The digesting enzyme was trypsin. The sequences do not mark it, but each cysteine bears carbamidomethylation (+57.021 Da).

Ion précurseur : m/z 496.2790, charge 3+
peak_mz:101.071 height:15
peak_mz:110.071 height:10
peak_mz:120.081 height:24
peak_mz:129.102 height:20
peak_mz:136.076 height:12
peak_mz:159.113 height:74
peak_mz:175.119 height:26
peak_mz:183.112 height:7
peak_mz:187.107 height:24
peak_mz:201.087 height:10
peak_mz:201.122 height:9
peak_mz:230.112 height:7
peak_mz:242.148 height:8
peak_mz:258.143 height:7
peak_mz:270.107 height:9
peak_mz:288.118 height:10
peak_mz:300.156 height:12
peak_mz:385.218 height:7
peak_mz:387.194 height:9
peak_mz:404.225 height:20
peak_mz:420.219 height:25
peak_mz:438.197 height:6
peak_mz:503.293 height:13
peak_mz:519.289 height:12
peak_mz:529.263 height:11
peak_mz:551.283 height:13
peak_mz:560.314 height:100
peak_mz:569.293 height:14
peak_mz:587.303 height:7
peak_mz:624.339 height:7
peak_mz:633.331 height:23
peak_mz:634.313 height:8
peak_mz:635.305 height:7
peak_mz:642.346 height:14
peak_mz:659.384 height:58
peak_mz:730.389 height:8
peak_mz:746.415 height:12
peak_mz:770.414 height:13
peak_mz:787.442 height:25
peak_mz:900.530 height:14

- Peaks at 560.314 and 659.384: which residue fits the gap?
  For a gap of 99.070, the match is valine (V), with residue mass 99.068.

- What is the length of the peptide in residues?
  The peptide is 14 residues long.

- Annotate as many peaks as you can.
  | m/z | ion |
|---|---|
| 175.119 | y1 |
| 404.225 | y3 |
| 503.293 | y4 |
| 560.314 | y5 |
| 659.384 | y6 |
| 787.442 | y7 |
| 900.530 | y8 |
| 187.107 | b2 |
| 258.143 | b3 |
| 587.303 | b6 |
| 770.414 | y7-NH3 |
| 385.218 | y7-H2O++ |
| 569.293 | b6-H2O |
| 159.113 | a2 |
| 183.112 | internal SL-H2O |
| 201.087 | internal AE |
| 201.122 | internal SL |
| 230.112 | internal TQ |
| 242.148 | internal LQ |
| 270.107 | internal AES-H2O |
| 288.118 | internal AES |
| 300.156 | internal VAE |
| 101.071 | immonium Q |

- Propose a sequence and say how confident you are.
  SVAESLLQVGVTQR (almost certain, 99%)